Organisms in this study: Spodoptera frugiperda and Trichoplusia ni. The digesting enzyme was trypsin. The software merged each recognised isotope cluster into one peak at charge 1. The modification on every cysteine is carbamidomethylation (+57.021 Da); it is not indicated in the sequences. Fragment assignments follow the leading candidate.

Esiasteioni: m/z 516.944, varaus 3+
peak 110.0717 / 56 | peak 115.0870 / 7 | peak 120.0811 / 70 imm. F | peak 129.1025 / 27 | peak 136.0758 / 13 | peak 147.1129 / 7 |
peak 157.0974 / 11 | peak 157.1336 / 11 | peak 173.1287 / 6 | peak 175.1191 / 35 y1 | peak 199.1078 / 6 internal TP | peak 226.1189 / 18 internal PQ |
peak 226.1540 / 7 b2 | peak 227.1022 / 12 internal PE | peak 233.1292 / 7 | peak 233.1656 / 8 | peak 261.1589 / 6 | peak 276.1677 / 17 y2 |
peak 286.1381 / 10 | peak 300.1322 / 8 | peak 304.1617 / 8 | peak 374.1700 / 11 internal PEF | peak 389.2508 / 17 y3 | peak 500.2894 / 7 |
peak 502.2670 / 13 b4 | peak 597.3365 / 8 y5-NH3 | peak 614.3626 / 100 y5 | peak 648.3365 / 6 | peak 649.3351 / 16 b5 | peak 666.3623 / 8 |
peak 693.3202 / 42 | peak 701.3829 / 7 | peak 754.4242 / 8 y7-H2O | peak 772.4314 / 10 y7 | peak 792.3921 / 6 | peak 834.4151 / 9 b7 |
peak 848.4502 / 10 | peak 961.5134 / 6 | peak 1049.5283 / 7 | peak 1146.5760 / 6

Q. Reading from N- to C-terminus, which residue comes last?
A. Arginine (R)

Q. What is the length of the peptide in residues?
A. 13 amino acid residues.

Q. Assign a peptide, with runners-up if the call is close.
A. KPEFFQGTPQITR
Reliability: 0.99

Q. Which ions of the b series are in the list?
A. b2, b4, b5 and b7.

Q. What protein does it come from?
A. NBAS subunit of NRZ tethering complex isoform X2 (LOC118281808, A0A9R0EYA9, Spodoptera frugiperda), residues 392 to 404.

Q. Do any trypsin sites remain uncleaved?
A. Zero missed sites.